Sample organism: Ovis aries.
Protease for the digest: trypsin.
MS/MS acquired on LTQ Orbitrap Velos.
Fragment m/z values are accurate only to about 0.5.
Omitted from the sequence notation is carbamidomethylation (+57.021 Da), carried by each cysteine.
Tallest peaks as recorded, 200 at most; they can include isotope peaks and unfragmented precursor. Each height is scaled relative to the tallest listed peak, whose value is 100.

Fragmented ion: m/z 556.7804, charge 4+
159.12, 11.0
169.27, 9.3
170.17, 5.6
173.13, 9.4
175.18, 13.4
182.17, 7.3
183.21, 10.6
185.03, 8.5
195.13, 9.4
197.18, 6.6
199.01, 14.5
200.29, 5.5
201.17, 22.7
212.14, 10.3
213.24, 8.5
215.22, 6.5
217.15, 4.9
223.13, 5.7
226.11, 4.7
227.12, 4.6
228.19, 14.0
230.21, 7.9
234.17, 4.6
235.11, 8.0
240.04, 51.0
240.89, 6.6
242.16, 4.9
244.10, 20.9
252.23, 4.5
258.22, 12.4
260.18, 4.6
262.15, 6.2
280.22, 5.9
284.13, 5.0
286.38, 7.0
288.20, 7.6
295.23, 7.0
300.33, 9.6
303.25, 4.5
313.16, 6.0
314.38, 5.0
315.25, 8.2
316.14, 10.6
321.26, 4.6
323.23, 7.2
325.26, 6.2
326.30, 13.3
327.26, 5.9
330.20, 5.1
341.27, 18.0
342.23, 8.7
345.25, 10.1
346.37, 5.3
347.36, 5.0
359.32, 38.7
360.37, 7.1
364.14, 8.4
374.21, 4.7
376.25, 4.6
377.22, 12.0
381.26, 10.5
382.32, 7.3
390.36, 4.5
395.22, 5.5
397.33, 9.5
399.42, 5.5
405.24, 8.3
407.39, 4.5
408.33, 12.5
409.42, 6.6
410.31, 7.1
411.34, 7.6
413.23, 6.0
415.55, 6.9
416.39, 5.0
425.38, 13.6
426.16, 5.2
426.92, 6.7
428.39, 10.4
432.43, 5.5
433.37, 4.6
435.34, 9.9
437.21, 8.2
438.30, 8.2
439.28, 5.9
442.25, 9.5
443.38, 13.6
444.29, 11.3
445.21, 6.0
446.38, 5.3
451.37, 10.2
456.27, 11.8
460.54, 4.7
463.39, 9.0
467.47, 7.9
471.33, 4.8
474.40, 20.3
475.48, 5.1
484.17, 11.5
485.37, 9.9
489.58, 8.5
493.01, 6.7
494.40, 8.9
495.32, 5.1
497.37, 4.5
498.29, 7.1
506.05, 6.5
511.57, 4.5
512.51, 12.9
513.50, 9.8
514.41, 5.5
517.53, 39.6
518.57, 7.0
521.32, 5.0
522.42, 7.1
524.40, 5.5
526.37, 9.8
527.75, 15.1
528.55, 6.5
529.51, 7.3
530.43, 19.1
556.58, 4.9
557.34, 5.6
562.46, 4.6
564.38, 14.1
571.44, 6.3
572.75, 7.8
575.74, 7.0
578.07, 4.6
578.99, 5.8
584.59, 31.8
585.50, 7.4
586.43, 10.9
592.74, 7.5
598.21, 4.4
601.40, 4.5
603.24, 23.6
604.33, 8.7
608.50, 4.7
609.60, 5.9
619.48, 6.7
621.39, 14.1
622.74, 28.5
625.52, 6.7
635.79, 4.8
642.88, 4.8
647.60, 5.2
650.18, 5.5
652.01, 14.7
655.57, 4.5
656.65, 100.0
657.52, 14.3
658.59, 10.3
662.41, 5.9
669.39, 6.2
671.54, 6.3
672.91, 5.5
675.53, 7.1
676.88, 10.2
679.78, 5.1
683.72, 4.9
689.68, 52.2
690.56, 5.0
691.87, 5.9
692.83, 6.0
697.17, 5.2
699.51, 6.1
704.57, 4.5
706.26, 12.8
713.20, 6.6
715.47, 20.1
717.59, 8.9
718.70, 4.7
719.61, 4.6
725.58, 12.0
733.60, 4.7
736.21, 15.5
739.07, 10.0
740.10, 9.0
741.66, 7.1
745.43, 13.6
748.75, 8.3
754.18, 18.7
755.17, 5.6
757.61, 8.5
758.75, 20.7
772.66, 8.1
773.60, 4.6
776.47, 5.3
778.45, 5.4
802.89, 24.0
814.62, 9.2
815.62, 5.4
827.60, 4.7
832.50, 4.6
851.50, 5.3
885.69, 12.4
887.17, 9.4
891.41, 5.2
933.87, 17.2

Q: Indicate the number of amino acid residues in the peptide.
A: A total of 20 residues.

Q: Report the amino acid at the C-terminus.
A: Lysine, written K.

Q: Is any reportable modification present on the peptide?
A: None.

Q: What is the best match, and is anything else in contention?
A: GTVTDFPGFNERADAETLRK, very high, 99%

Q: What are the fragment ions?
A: 159.12 -> b2, 258.22 -> b3, 341.27 -> b4-H2O, 359.32 -> b4, 360.37 -> b4 isotope, 474.40 -> b5, 475.48 -> b5 isotope, 517.53 -> y4, 518.57 -> y4 isotope, 584.59 -> y15^3+, 621.39 -> b6, 652.01 -> y11^2+, 656.65 -> y17^3+, 689.68 -> y18^3+, 717.59 -> y6, 718.70 -> y6 isotope, 725.58 -> y12^2+, 754.18 -> y13^2+, 933.87 -> y16^2+

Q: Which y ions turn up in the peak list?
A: y4, y6, y11, y12, y13, y15, y16, y17 and y18.